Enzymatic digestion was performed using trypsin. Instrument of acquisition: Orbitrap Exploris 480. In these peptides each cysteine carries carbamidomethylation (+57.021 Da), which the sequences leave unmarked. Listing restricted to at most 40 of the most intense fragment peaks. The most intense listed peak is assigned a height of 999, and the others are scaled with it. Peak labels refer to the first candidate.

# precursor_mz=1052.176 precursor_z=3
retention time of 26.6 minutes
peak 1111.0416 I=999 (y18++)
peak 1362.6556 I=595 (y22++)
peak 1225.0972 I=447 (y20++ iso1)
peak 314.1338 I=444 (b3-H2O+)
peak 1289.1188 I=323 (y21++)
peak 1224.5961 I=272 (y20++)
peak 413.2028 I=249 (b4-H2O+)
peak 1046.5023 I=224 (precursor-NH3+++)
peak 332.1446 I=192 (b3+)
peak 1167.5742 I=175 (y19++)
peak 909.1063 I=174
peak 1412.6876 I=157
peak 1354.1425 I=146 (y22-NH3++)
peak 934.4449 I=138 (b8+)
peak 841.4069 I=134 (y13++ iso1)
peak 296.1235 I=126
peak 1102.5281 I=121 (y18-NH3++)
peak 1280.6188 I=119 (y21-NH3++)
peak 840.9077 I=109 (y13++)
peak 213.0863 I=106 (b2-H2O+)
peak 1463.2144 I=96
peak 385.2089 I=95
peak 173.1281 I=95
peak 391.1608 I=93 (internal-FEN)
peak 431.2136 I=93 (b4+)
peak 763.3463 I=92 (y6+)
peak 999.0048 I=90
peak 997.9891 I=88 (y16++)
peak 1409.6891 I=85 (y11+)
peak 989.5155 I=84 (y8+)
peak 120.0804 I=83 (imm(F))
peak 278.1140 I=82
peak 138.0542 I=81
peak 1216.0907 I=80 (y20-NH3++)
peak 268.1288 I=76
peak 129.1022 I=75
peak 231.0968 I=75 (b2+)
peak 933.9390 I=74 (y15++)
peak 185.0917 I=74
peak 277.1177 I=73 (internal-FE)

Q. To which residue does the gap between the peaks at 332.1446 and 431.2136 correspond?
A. Gap 99.0690: valine (V), residue mass 99.0684.

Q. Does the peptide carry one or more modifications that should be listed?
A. No, there is none to report.

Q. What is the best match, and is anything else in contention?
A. ETTVFENLPEKADRDQYELLCLNNSR
Assignment confidence: very strong, 99%
Also possible: none close

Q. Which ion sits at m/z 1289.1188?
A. m/z 1289.1188 is assigned as y21++, that is, the last 21 residues (ENLPEKADRDQYELLCLNNSR), charge 2+.